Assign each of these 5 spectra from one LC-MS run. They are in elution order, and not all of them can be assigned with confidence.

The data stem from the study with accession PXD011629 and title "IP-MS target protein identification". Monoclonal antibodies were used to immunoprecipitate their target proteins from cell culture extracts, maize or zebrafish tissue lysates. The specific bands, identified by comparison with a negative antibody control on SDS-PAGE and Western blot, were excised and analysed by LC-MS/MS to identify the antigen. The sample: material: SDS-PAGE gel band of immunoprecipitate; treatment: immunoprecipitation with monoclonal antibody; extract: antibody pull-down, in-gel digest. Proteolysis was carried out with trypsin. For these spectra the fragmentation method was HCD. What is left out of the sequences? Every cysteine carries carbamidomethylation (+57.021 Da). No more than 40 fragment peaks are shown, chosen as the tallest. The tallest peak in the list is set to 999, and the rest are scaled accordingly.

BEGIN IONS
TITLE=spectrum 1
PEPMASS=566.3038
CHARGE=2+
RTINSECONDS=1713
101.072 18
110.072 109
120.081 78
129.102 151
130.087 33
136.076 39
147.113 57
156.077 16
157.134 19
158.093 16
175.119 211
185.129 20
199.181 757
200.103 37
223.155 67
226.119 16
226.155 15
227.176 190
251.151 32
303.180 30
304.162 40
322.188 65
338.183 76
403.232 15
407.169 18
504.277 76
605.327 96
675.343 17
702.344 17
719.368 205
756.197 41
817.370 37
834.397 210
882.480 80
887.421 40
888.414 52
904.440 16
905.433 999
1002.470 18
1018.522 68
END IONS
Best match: LIAN[Deamidated]NTTVER
Probability correct: 0.99
Identified fragments:
mz,ion
157.134,IA-CO internal
158.093,y1-NH3
175.119,y1
185.129,IA internal
199.181,a2
227.176,b2
304.162,y2
403.232,y3
504.277,y4
605.327,y5
702.344,y6-NH3
719.368,y6
817.370,y7-NH3
834.397,y7
887.421,y8-H2O
888.414,y8-NH3
905.433,y8
1018.522,y9

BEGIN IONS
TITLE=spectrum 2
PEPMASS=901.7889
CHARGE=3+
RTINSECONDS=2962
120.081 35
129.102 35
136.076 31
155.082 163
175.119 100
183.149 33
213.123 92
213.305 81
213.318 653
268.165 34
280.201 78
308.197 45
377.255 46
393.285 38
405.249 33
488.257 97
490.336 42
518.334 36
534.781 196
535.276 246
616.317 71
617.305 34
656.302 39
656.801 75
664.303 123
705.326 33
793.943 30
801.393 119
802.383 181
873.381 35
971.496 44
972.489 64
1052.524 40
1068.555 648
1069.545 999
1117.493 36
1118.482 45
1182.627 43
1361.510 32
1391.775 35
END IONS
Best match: APFNQEGQSTGPPPLIPGLGQ[Deamidated]QGAQGR
Probability correct: 0.65
Runners-up: APFNQEGQSTGPPPLIPGLGQQ[Deamidated]GAQGR 0.20; other 0.15
The peaks do not settle the modification site.
Identified fragments for the first candidate:
mz,ion
120.081,immonium F
155.082,GP internal
175.119,y1
268.165,IPG internal
308.197,PPL internal
405.249,PPPL internal
488.257,y5
518.334,PPPLI internal
535.276,y11 2+
616.317,y6
793.943,y16 2+
802.383,y8
972.489,y10
1052.524,y11-NH3
1069.545,y11
1117.493,b11
1182.627,y12

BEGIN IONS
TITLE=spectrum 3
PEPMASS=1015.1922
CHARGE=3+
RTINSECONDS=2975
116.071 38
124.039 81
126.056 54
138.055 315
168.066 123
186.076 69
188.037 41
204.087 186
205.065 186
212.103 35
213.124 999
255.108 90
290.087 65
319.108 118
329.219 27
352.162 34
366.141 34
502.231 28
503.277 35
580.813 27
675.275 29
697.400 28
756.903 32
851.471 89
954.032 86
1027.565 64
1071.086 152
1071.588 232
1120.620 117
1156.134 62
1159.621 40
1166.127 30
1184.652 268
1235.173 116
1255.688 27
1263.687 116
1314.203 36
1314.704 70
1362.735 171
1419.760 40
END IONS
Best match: GM[Oxidation]NPTGTGAVSFPRPGGLLGPGPGPGPTLNPR with an M+1 precursor
Probability correct: 0.90
Identified fragments:
mz,ion
205.065,b2
212.103,PGG internal
255.108,b3-CH4SO
319.108,b3
352.162,b4-CH4SO
503.277,y10 2+
675.275,b7
697.400,y6
851.471,y8
954.032,y20 2+
1027.565,y21 2+
1071.086,y22 2+
1071.588,y22 2+ isotope
1120.620,y23 2+
1156.134,y24 2+
1159.621,y12
1184.652,y25 2+
1235.173,y26 2+
1263.687,y27 2+
1314.203,y28 2+
1314.704,y28 2+ isotope
1362.735,y29 2+
1419.760,y30 2+

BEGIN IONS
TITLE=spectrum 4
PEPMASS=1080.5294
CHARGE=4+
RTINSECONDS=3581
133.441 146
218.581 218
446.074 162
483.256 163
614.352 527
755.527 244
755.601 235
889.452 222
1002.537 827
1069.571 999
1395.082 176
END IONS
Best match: DRYNLNLLPGM[Oxidation]SEDGVEYDDLEPNSLAVIPGMGIPEQLK with an M+1 precursor
Probability correct: 0.45
Runners-up: DRYNLNLLP[Oxidation]GMSEDGVEYDDLEPNSLAVIPGMGIPEQLK with an M+1 precursor 0.15; other 0.40
The peaks do not settle the modification site.
Identified fragments for the first candidate:
mz,ion
483.256,PNSLA internal
614.352,y5
889.452,b7
1002.537,b8
1069.571,y10

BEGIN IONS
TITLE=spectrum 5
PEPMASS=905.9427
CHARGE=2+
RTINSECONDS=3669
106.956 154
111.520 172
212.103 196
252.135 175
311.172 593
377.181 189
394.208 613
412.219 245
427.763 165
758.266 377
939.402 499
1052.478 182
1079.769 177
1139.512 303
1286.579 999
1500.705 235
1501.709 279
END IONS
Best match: NPVTIFSLATNEMW[Dioxidation]R
Probability correct: 0.50
Runners-up: NPVTIFSLATNEM[Dioxidation]WR 0.35; other 0.15
The peaks do not settle the modification site.
Identified fragments for the first candidate:
mz,ion
212.103,b2
311.172,b3
394.208,b4-H2O
412.219,b4
939.402,y7
1052.478,y8
1139.512,y9
1286.579,y10
1500.705,y12
1501.709,y12 isotope